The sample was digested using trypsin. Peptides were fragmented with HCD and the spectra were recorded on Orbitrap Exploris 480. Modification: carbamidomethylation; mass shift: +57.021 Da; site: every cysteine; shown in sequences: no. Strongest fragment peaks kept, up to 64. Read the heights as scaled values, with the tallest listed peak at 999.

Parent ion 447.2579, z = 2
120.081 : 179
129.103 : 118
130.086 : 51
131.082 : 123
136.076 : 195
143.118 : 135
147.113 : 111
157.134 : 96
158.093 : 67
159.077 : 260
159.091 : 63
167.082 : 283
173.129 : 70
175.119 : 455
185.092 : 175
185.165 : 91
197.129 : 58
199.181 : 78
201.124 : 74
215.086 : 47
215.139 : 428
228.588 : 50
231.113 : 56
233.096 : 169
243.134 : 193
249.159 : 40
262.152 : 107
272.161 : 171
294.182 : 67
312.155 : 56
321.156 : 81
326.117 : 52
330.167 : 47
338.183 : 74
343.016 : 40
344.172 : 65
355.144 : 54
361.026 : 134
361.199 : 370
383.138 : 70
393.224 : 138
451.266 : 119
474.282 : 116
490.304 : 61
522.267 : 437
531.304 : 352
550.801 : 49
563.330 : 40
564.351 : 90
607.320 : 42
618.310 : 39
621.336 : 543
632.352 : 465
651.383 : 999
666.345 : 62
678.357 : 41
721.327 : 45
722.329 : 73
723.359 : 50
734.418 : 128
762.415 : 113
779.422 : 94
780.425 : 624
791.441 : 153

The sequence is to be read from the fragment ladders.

Precursor m/z = 447.2579, charge = 2+, neutral mass = 892.501 Da.

y ions, from the C-terminus, starting at water plus a proton (19.018):
y1 175.119: +156.101 = R
y2 338.183: +163.064 = Y
y3 451.266: +113.083 = L/I
y4 564.351: +113.085 = L/I
y5 651.383: +87.032 = S
y6 780.425: +129.042 = E
The whole peptide (MH+) lies 113.08 above the last y ion, matching L/I

b ladder as read from the N-terminus, with a proton (1.007) as the base:
b2 243.134: +242.127 = perhaps E + L/I, or K + N (order unknown)
b3 330.167: +87.033 = S

The peptide that matches is IESLLYR, with a calculated mass of 892.502 Da. The mass differences alone cannot distinguish L from I.

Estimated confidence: confident, 99%
Peak assignments: y5 (651.383), y6 (780.425), y1 (175.119), a2 (215.139), imm. Y (136.076), b2 (243.134), y3 (451.266), y6-H2O (762.415), y4 (564.351), y2-NH3 (321.156), y2 (338.183), y1-NH3 (158.093), b3-H2O (312.155), b3 (330.167)